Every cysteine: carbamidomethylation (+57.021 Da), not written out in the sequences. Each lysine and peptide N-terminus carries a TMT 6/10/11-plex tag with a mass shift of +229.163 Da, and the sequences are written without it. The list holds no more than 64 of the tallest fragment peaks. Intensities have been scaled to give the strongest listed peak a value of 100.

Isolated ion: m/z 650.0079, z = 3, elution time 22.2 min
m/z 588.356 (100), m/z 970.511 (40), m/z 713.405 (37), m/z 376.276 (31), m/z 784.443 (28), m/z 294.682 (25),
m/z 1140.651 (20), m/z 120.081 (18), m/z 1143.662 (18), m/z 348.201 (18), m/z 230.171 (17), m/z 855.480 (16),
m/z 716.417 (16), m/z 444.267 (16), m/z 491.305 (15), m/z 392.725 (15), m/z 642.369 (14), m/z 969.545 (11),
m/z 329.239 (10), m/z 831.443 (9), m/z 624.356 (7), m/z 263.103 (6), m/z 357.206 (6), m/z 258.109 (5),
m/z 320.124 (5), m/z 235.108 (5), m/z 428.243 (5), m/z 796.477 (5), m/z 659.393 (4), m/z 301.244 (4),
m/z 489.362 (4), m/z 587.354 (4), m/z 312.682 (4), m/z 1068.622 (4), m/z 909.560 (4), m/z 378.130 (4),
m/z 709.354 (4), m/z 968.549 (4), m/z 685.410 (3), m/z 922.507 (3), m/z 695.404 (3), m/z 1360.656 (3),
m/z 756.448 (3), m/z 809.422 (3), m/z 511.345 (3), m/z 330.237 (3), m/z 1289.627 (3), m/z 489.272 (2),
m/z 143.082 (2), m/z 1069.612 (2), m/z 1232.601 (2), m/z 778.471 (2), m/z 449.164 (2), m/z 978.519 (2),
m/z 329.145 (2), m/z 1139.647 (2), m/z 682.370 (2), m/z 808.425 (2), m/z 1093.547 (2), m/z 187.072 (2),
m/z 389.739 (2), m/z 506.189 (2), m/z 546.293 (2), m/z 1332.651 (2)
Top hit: VDPTAAADFDGAPDK, very high
Modified residues: only the fixed ones | Formula: C80[13C]8H136N18[15N]2O29 | Theoretical neutral mass: 1946.9991 Da | Share of listed intensity explained: 74% | Cleavages seen: 13 of 14 | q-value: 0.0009 | Protein match: Pherophorin domain-containing protein (CHLRE_06g272250v5, A0A2K3DNE7) | Observed mass: 1947.002 Da
Peak annotations: 120.081 (immonium F) | 143.082 (int. AA) | 187.072 (int. AD) | 230.171 (intact tag) | 235.108 (int. DF-28) | 258.109 (int. AAD) | 263.103 (int. DF) | 294.682 (y3^2) | 301.244 (a1) | 320.124 (int. FDG) | 329.145 (int. AAAD) | 329.239 (b1) | 376.276 (y1) | 378.130 (int. DFD) | 444.267 (b2) | 491.305 (y2) | 588.356 (y3) | 624.356 (b4-18) | 642.369 (b4) | 659.393 (y4) | 685.410 (a5) | 713.405 (b5) | 716.417 (y5) | 756.448 (a6) | 784.443 (b6) | 831.443 (y6) | 855.480 (b7) | 970.511 (b8) | 978.519 (y7) | 1093.547 (y8) | 1232.601 (b10) | 1289.627 (b11) | 1360.656 (b12)

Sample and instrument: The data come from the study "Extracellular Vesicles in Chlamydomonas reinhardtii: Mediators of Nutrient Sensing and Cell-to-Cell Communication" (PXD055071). The specimen is from Chlamydomonas reinhardtii. Experimental condition: material: extracellular vesicles from culture medium. Protease used: trypsin. Measured on Orbitrap Fusion (HCD).